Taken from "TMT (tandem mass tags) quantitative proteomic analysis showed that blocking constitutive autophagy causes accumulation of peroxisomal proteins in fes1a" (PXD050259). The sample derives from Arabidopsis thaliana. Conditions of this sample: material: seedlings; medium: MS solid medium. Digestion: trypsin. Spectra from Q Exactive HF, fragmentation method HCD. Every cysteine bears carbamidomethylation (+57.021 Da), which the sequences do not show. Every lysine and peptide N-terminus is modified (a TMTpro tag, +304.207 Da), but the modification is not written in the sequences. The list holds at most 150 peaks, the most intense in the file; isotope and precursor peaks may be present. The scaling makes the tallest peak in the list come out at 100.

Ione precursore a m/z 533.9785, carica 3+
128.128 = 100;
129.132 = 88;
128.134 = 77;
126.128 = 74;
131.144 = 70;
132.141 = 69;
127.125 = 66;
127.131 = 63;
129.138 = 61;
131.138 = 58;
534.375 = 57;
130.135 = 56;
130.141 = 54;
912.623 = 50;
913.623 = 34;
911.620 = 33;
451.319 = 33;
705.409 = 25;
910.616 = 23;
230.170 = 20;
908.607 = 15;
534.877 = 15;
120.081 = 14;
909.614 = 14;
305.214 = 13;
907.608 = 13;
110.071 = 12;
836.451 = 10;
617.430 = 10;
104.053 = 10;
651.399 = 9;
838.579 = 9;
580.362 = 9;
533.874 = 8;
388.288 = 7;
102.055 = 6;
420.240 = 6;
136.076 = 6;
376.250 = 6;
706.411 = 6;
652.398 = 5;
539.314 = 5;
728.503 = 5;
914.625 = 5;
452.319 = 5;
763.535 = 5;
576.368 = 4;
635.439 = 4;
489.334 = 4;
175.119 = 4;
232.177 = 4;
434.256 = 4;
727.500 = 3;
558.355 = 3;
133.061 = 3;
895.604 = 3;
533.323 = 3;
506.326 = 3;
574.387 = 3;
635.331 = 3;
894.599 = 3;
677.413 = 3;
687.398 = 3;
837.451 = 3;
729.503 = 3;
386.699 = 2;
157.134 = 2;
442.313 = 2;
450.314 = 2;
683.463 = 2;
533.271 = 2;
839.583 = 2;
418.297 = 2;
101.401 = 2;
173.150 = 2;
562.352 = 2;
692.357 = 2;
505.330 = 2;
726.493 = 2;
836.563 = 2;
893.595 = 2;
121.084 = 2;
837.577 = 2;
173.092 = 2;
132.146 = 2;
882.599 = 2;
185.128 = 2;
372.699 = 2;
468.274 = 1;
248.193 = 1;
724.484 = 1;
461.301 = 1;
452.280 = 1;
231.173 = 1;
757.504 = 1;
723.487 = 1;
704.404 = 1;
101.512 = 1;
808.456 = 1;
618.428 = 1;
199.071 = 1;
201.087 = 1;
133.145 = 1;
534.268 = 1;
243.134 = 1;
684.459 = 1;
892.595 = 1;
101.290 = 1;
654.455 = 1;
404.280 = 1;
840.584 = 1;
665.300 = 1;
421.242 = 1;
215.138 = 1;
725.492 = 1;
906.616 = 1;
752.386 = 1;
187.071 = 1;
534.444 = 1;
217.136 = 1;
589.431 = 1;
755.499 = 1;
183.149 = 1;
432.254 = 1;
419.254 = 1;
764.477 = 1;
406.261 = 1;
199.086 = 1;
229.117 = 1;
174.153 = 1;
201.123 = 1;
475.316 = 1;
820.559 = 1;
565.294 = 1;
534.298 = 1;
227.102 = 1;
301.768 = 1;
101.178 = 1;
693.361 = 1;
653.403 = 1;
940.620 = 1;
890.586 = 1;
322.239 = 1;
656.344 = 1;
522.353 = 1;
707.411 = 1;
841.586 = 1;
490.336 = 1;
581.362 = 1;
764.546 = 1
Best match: ALSEMIAEK
Match confidence: confident, 99%
Theoretical neutral mass: 1598.9199 Da
Precursor mass error: -3.9 ppm
Explained intensity: 66%
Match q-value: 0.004
Observed mass: 1598.914 Da
Peak labels:
imm. E: 102.06
imm. M: 104.05
tag reporter: 126.13
tag reporter: 127.13
tag reporter: 127.13
tag reporter: 128.13
tag reporter: 128.13
tag reporter: 129.13
tag reporter: 129.14
tag reporter: 130.14
tag reporter: 130.14
tag reporter: 131.14
tag reporter: 131.14
tag reporter: 132.14
tag reporter: 132.15
tag reporter: 133.15
intact tag: 305.21
b1: 376.25
y1: 451.32
y1 iso1: 452.32
b2: 489.33
b2 iso1: 490.34
b3-H2O: 558.36
y2-H2O: 562.35
b3: 576.37
y2: 580.36
y2 iso1: 581.36
y3: 651.40
y3 iso1: 652.40
y3 iso2: 653.40
a4: 677.41
b4-H2O: 687.40
b4: 705.41
b4 iso1: 706.41
b4 iso2: 707.41
y4: 764.48
a5: 808.46
b5: 836.45
b5 iso1: 837.45